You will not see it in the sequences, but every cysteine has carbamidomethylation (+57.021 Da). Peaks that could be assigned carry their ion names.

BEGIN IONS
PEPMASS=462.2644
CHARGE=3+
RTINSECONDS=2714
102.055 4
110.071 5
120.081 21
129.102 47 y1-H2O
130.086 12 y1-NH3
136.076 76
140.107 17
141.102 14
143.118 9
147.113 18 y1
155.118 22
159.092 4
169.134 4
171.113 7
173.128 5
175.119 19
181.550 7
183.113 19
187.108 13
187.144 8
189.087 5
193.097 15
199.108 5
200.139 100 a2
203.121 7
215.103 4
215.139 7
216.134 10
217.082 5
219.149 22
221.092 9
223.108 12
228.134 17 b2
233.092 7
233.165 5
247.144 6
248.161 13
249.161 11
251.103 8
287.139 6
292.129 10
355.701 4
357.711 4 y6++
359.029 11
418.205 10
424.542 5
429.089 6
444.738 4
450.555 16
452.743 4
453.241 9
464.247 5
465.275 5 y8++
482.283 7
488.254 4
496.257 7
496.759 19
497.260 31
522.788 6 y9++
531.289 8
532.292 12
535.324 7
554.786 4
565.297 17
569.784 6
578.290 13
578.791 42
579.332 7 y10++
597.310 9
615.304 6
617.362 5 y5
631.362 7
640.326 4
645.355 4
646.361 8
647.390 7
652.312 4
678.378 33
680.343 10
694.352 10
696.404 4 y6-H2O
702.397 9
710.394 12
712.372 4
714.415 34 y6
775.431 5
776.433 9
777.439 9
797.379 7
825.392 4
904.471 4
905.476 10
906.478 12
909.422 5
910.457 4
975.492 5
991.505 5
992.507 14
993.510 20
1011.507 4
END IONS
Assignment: NILDSKPTANK[+56.0262]K (65%)
Precursor neutral mass: 1383.771 Da

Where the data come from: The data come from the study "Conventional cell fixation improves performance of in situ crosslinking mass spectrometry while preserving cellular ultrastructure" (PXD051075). The study covers Escherichia coli and Homo sapiens. Experimental condition: strain: A549; material: cells; treatment: 4% formaldehyde fixation; dose: 1 mM labeling reagent; time: 30 min labeling; medium: Ham's F-12K with 10% FBS. The proteins had been digested by trypsin. Spectra were recorded on Orbitrap Eclipse using HCD fragmentation.